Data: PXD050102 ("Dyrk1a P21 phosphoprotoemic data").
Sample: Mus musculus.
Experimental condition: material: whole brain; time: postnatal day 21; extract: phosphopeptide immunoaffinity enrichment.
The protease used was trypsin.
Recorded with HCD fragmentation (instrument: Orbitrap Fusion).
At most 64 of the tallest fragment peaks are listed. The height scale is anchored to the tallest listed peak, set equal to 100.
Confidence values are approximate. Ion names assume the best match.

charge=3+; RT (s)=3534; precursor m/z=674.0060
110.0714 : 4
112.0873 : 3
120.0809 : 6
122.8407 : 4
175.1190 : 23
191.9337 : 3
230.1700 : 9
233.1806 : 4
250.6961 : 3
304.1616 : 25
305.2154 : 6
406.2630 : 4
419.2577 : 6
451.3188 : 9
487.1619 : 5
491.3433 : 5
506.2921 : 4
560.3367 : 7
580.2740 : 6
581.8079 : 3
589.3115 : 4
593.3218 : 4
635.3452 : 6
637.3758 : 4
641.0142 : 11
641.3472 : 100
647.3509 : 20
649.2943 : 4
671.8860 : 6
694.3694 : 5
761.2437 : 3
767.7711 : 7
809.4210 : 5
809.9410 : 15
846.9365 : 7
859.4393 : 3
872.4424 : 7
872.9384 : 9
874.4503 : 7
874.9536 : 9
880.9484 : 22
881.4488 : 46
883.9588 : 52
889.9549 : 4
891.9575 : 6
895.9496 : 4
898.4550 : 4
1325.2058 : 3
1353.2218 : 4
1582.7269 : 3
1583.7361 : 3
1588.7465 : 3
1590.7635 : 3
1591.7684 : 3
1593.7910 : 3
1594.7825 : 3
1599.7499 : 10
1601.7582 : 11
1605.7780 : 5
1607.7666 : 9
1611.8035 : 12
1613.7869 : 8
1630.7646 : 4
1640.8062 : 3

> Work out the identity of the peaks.
y1 +R 175.1190; y2 +E 304.1616; y4 +FE 580.2740; y10 1601.7582; b1 +[TMTpro]-N 419.2577; b2 +S 506.2921; b3 +S 593.3218; b4 +T 694.3694; b6(2+) +FK[TMTpro] 637.3758; y5-H3PO4 649.2943; y10-H2O 1583.7361; b7-H3PO4(2+) 671.8860; b9-H3PO4(2+) 809.9410; precursor-H3PO4(3+) 641.3472; imm R-NH3 112.0873; imm F 120.0809; cleaved tag 305.2154

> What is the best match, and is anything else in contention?
[TMTpro]-NSSTFK[TMTpro]S[Phospho]FEER
Match probability: 99%
Alternatives: none in contention